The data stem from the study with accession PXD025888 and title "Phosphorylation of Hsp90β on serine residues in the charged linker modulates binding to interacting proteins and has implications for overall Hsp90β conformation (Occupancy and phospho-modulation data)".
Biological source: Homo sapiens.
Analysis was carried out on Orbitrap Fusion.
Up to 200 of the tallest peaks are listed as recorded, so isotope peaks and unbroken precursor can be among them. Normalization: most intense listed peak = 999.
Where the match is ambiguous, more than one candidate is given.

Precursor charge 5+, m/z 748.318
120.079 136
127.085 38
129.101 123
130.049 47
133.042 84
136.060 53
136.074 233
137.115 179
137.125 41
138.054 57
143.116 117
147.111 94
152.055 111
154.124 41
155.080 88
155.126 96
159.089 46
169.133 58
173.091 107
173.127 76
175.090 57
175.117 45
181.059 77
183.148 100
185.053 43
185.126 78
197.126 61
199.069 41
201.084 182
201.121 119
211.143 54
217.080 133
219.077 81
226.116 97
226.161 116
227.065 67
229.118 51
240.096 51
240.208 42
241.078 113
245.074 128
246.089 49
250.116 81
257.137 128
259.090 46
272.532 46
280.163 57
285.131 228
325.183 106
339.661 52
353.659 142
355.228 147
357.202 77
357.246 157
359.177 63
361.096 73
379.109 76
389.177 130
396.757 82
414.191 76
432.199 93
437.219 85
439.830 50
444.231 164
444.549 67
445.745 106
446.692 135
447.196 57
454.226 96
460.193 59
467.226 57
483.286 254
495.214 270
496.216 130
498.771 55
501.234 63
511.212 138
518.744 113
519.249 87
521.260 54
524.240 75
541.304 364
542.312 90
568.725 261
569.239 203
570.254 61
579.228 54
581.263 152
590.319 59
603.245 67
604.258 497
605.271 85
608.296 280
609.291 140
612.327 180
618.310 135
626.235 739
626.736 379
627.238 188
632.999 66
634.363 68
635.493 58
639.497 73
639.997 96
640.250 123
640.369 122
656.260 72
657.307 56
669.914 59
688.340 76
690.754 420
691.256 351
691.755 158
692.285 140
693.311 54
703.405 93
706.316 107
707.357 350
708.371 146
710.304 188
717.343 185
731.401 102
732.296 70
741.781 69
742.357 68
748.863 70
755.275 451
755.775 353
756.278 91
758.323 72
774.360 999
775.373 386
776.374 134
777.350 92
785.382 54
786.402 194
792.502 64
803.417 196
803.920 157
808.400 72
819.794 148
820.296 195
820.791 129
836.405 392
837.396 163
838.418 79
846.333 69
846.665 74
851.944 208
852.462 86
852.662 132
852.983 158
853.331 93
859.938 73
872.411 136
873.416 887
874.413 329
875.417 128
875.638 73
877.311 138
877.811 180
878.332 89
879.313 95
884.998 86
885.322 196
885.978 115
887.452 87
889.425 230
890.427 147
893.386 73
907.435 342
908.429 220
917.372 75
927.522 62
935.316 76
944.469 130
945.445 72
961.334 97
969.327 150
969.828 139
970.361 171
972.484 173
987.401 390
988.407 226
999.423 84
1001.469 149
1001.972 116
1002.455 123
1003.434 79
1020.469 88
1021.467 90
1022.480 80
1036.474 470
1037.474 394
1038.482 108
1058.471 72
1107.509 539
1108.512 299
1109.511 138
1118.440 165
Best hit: HFFHHADEDDEEEDDS[+79.9663]PPER[+10.0083]QIVVGIC[+57.0215]SMAK[+8.0142] (almost certain)
Modifications: phosphorylation on S16, a heavy SILAC label on R20, carbamidomethylation on C27 and a heavy SILAC label on K31
Elemental formula: C142[13C]12H228N37[15N]6O59PS2
Calculated monoisotopic mass: 3736.5566 Da
Matched intensity: 45%
Bonds covered: 24 of 30
Protein match: Inositol hexakisphosphate and diphosphoinositol-pentakisphosphate kinase 2 (PPIP5K2, O43314)
Residues: 23-53
Measured neutral mass: 3736.554 Da
Stretches of unproven order: H1-F2, D15-S16, P18-Q21
Assigned peaks: 155.13 is y1 | 226.16 is y2 | 357.20 is y3 | 444.23 is y4 | 604.26 is y5 | 717.34 is y6 | 359.18 is y6++ | 774.36 is y7 | 873.42 is y8 | 437.22 is y8++ | 972.48 is y9 | 803.42 is y14++ | 851.94 is y15++ | 285.13 is b2 | 432.20 is b3 | 706.32 is b5 | 353.66 is b5++ | 777.35 is b6 | 389.18 is b6++ | 446.69 is b7++ | 511.21 is b8++ | 568.73 is b9++ | 626.24 is b10++ | 690.75 is b11++ | 755.28 is b12++ | 819.79 is b13++ | 877.31 is b14++ | 885.00 is b21+++ | 137.12 is y1-H2O | 1001.47 is y18-H3PO4++ | 414.19 is b3-H2O | 1118.44 is b9-H2O | 969.33 is b16-H3PO4++ | 257.14 is a2 | 217.08 is int. DE-CO | 219.08 is int. SM | 227.07 is int. DE-H2O | 241.08 is int. EE-H2O | 245.07 is int. DE | 259.09 is int. EE | 361.10 is int. C[+57.0215]SM-H2O | 379.11 is int. C[+57.0215]SM | 521.26 is int. PER[+10.0083]Q | 618.31 is int. PPER[+10.0083]Q | 731.40 is int. PPER[+10.0083]QI | 120.08 is imm. F | 133.04 is imm. C(cam) | 447.20 is b7++ 13C | 605.27 is y5 13C | 626.74 is b10++ 13C | 627.24 is b10++ 13C2 | 691.26 is b11++ 13C | 691.76 is b11++ 13C2 | 755.78 is b12++ 13C | 756.28 is b12++ 13C2 | 775.37 is y7 13C | 776.37 is y7 13C2 | 803.92 is y14++ 13C | 820.30 is b13++ 13C | 820.79 is b13++ 13C2 | 874.41 is y8 13C | 875.42 is y8 13C2 | 877.81 is b14++ 13C | 885.32 is b21+++ 13C | 969.83 is b16-H3PO4++ 13C | 1001.97 is y18-H3PO4++ 13C